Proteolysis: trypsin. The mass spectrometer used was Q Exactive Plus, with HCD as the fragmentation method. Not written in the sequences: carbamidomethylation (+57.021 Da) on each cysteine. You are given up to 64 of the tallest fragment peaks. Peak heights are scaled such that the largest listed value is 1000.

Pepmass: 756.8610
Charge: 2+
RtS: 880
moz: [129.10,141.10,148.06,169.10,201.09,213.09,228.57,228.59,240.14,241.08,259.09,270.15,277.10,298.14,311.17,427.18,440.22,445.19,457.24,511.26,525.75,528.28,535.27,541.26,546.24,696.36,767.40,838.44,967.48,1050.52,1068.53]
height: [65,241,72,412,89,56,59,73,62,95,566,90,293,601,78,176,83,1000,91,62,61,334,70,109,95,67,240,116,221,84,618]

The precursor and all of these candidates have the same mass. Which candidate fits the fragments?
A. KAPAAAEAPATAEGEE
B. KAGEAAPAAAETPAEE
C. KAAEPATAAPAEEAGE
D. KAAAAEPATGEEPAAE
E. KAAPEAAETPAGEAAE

B fits best.

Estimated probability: 0.99
Annotation: y1 (148.06), y2 (277.10), y4 (445.19), y5 (546.24), b5 (457.24), b6 (528.28), b8 (696.36), b9 (767.40), b10 (838.44), b11 (967.48), b12 (1068.53), y2-H2O (259.09), y4-H2O (427.18), b3-NH3 (240.14), b5-NH3 (440.22), b6-NH3 (511.26), b12-H2O (1050.52), b12-H2O 2+ (525.75), int AP-CO (141.10), int AP (169.10), int EA (201.09), int TPA (270.15), int PAE (298.14), int AAPA (311.17), int PAAAET (541.26)